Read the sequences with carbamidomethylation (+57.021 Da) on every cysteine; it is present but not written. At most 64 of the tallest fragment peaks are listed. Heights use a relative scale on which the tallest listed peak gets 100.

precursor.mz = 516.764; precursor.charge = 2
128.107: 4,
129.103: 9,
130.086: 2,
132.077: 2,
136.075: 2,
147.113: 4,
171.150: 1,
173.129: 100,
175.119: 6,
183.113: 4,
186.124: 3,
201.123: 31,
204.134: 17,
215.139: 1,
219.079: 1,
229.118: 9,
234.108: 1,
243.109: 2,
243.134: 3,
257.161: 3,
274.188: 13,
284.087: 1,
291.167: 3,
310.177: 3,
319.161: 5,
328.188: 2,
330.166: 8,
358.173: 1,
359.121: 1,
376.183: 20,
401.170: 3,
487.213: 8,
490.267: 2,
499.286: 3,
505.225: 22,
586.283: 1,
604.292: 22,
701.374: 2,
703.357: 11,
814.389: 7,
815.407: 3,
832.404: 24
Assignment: SIEVVEGDGK
Estimated probability: 99%
Chemical formula: C43H73N11O18 | Calculated mass: 1031.5135 Da | Intensity explained: 86% | Cleavages seen: 8 of 9 | Protein: Bet v I/Major latex protein domain-containing protein (LOC101259244, A0A3Q7GDF2) | Position in protein: 42-51 | Protein's organism: Solanum lycopersicum | Observed mass: 1031.513 Da | Residues whose order the peaks leave open: S1-I2
Assignments:
| m/z | ion |
|---|---|
| 147.113 | y1 |
| 204.134 | y2 |
| 319.161 | y3 |
| 376.183 | y4 |
| 505.225 | y5 |
| 604.292 | y6 |
| 703.357 | y7 |
| 832.404 | y8 |
| 201.123 | b2 |
| 330.166 | b3 |
| 129.103 | y1-H2O |
| 130.086 | y1-NH3 |
| 186.124 | y2-H2O |
| 358.173 | y4-H2O |
| 487.213 | y5-H2O |
| 586.283 | y6-H2O |
| 814.389 | y8-H2O |
| 183.113 | b2-H2O |
| 173.129 | a2 |
| 215.139 | int IE-CO |
| 229.118 | int EV |
| 243.134 | int IE |
| 310.177 | int EVV-H2O |
| 328.188 | int EVV |
| 359.121 | int EGDG |

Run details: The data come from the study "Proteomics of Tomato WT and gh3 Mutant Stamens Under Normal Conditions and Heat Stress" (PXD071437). Sampled organism(s): Solanum lycopersicum. The sample: strain: Micro-Tom; material: stamens from 10 mm floral buds. Enzyme used for proteolysis: trypsin. Instrument | Q Exactive.